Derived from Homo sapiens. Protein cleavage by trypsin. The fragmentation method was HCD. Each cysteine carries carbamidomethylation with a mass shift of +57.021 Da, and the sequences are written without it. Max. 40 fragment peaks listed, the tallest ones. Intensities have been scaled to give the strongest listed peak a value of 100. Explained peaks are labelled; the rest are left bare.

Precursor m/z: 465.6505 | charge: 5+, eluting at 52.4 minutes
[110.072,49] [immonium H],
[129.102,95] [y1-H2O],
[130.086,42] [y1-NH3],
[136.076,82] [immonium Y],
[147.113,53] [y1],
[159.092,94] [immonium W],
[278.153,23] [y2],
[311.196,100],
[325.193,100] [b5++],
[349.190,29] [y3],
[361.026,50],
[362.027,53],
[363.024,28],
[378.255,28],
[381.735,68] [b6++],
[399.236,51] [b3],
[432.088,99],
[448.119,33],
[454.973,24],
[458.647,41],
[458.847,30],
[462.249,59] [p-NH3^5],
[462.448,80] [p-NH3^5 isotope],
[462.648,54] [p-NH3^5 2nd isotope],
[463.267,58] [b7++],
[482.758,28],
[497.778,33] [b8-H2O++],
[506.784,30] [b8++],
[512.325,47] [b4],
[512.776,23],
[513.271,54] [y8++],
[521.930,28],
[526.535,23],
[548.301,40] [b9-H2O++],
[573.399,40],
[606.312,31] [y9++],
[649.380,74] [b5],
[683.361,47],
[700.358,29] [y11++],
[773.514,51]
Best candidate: LRELHLYSTWKKYQEAMK
Confidence: 99%
Chemical formula: C107H166N28O28S; Calculated monoisotopic mass: 2323.2147 Da; Cleavages seen: 11 of 17; Order not shown by the fragments: L1-E3, K11-E15